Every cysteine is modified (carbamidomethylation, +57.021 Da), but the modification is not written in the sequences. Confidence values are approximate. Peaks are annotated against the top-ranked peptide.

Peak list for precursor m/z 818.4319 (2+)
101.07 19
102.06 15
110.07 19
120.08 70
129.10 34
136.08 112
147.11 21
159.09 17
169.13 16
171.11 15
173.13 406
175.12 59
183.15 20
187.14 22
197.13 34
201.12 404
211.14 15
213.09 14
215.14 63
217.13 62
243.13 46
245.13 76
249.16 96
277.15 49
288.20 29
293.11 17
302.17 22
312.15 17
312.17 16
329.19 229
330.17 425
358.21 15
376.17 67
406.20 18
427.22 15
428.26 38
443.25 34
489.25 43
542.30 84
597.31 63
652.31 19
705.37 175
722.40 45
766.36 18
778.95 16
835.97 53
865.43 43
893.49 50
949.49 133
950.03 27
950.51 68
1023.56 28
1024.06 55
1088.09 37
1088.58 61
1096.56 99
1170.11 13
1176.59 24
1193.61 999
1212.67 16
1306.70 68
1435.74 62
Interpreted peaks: no ion series assigned
Proposed peptide: unassigned

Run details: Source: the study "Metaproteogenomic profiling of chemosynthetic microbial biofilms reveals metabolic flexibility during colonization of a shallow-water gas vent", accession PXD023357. Conditions of this sample: organism: microbial mat metagenome (Epsilon- and Gammaproteobacteria); material: filamentous microbial biofilm; setting: shallow-water marine gas vent, about 3 m depth; extract: total protein, Laemmli buffer and urea, in-gel trypsin digest; method: label-free nanoLC-MS/MS, C18, Q Exactive HF, data-dependent acquisition. Proteolysis: trypsin.